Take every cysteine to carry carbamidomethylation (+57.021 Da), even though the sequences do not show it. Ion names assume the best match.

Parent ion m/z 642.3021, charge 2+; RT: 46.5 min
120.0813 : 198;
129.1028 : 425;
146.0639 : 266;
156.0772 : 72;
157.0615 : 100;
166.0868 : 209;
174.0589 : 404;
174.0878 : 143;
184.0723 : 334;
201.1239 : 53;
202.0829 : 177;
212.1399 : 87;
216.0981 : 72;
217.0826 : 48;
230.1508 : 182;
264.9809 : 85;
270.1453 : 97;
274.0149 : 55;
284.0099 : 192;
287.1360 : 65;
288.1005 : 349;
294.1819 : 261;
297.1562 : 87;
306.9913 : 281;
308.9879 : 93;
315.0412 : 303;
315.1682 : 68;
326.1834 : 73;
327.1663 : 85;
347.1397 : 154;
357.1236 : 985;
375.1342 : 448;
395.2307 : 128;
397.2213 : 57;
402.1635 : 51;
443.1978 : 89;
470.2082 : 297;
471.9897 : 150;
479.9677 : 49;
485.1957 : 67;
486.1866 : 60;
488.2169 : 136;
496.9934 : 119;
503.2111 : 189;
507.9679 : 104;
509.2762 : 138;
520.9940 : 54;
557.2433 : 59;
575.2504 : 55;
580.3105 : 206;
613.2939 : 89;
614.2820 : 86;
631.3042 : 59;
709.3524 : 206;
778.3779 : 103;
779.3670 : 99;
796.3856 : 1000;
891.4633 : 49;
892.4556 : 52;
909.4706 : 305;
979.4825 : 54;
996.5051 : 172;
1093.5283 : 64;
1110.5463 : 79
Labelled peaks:
166.0868 y1
294.1819 y2
395.2307 y3
509.2762 y4
580.3105 y5
709.3524 y6
796.3856 y7
909.4706 y8
996.5051 y9
1110.5463 y10
174.0589 b1
288.1005 b2
375.1342 b3
488.2169 b4
575.2504 b5
778.3779 y7-H2O
891.4633 y8-H2O
979.4825 y9-NH3
1093.5283 y10-NH3
357.1236 b3-H2O
470.2082 b4-H2O
557.2433 b5-H2O
146.0639 a1
347.1397 a3
174.0878 int NS-CO
184.0723 int NS-H2O
201.1239 int SL
202.0829 int NS
212.1399 int TK-H2O
216.0981 int NT
217.0826 int SE
230.1508 int TK
287.1360 int ANT
297.1562 int NSL-H2O
315.1682 int NSL
402.1635 int SEAN
120.0813 imm F
Suggested sequence: [+42.0106]-MNSLSEANTKF
Confidence: 99%
Lower-ranked matches: none in contention
Mods: acetylation on the N-terminus
Calculated monoisotopic mass: 1282.5864 Da
Share of listed intensity explained: 71%
Measured neutral mass: 1282.590 Da
Order taken from the database: none

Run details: Material from Homo sapiens was analysed. Which fragmentation method? HCD.